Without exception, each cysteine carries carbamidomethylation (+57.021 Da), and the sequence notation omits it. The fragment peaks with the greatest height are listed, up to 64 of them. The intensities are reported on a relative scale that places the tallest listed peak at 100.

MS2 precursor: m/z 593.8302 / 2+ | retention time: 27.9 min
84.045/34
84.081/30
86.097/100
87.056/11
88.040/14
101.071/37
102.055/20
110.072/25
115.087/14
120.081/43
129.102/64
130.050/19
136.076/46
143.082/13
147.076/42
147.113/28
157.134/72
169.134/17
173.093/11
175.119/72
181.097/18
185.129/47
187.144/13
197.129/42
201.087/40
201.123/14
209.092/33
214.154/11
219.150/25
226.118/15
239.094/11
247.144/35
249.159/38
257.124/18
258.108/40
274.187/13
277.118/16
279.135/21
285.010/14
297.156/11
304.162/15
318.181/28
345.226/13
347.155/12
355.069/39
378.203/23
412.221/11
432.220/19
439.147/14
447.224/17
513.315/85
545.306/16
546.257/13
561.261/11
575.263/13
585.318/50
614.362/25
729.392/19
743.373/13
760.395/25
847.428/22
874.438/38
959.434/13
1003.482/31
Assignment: RGTIGEEVVAR
Estimated confidence: 30%
Next best: something else, probability 70%
Fragment matches:
84.045/34 "Imm-E-18"
84.081/30 "n/a"
86.097/100 "Imm-L/I"
87.056/11 "n/a"
88.040/14 "n/a"
101.071/37 "n/a"
102.055/20 "Imm-E"
110.072/25 "n/a"
115.087/14 "n/a"
120.081/43 "n/a"
129.102/64 "n/a"
130.050/19 "n/a"
136.076/46 "n/a"
143.082/13 "n/a"
147.076/42 "n/a"
147.113/28 "n/a"
157.134/72 "n/a"
169.134/17 "n/a"
173.093/11 "n/a"
175.119/72 "y(1)"
181.097/18 "n/a"
185.129/47 "n/a"
187.144/13 "n/a"
197.129/42 "n/a"
201.087/40 "n/a"
201.123/14 "n/a"
209.092/33 "n/a"
214.154/11 "n/a"
219.150/25 "n/a"
226.118/15 "n/a"
239.094/11 "n/a"
247.144/35 "n/a"
249.159/38 "n/a"
257.124/18 "n/a"
258.108/40 "n/a"
274.187/13 "n/a"
277.118/16 "n/a"
279.135/21 "n/a"
285.010/14 "n/a"
297.156/11 "n/a"
304.162/15 "n/a"
318.181/28 "n/a"
345.226/13 "y(3)"
347.155/12 "n/a"
355.069/39 "n/a"
378.203/23 "n/a"
412.221/11 "n/a"
432.220/19 "n/a"
439.147/14 "n/a"
447.224/17 "n/a"
513.315/85 "n/a"
545.306/16 "n/a"
546.257/13 "n/a"
561.261/11 "n/a"
575.263/13 "n/a"
585.318/50 "parent-17^2+"
614.362/25 "n/a"
729.392/19 "n/a"
743.373/13 "b(7)"
760.395/25 "n/a"
847.428/22 "n/a"
874.438/38 "n/a"
959.434/13 "n/a"
1003.482/31 "n/a"

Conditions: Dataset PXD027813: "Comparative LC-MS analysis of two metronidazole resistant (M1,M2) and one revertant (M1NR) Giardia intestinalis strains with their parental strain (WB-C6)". The sample originates from Giardia lamblia ATCC 50803. Proteomic comparison of two UV-mutagenesis-derived, in vitro selected metronidazole-resistant Giardia intestinalis lines (M1, M2) and a spontaneous sensitive revertant (M1NR) with their parental line WB-C6, to find changes underlying metronidazole resistance. Four replicates per line were grown without metronidazole; M1 was also grown with 20 µM metronidazole. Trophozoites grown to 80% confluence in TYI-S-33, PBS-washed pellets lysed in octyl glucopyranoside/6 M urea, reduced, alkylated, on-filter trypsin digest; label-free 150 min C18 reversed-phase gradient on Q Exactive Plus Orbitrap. Sample conditions: material: trophozoite cells; medium: TYI-S-33; strain: WB-C6; genotype: parental, metronidazole sensitive. Digest: trypsin. Instrument used: Q Exactive Plus. Fragmentation used: HCD.